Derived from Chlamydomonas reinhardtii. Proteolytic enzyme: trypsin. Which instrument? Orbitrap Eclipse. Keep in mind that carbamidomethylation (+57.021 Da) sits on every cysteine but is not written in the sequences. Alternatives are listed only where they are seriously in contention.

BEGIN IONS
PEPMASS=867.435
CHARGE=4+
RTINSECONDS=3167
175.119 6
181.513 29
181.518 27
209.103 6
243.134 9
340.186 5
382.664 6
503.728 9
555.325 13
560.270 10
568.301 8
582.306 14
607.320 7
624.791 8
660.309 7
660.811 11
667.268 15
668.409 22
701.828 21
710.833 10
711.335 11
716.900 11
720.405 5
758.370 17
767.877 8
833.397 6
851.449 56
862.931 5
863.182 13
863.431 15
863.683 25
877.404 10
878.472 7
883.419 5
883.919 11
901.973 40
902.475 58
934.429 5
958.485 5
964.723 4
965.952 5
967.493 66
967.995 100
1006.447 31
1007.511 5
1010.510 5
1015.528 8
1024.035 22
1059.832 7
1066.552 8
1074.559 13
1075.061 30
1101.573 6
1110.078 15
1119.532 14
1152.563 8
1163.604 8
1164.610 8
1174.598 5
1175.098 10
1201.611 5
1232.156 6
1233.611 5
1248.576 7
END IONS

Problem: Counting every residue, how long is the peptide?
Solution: 32 residues in total.

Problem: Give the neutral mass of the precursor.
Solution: Applying (m/z − 1.00728) × 4 yields 3465.711 Da.

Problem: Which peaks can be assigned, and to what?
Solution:
175.119 y1
209.103 b2
243.134 int. LE
340.186 int. PLE
382.664 b7 2+
503.728 b9 2+
555.325 y5
560.270 b10 2+
582.306 y11 2+
624.791 b11 2+
660.309 b12 2+
660.811 b12 2+ 13C
667.268 b6
668.409 y6
701.828 b13-H2O 2+
710.833 b13 2+
711.335 b13 2+ 13C
716.900 y13 2+
758.370 b14-H2O 2+
851.449 y16 2+
862.931 precursor-H2O 4+
863.182 precursor-NH3 4+
863.431 precursor-NH3 4+ 13C
863.683 precursor-NH3 4+ 13C2
877.404 b8
883.419 b16 2+
883.919 b16 2+ 13C
901.973 y17 2+
902.475 y17 2+ 13C
958.485 y18-H2O 2+
967.493 y18 2+
967.995 y18 2+ 13C
1006.447 b9
1015.528 y19-NH3 2+
1024.035 y19 2+
1066.552 y10
1074.559 y20 2+
1075.061 y20 2+ 13C
1101.573 y21-NH3 2+
1110.078 y21 2+
1119.532 b10
1152.563 b21 2+
1163.604 y11
1164.610 y11 13C
1174.598 y22 2+
1175.098 y22 2+ 13C
1248.576 b11

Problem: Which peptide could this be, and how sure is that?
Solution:
1. AHDLDDPLELEATLMTPGDRLPPGEDLPSPVR | firm, 99%

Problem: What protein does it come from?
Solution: 1,3-beta-glucan synthase (CHLRE_03g198200v5, A0A2K3DYT3), residues 462 to 493.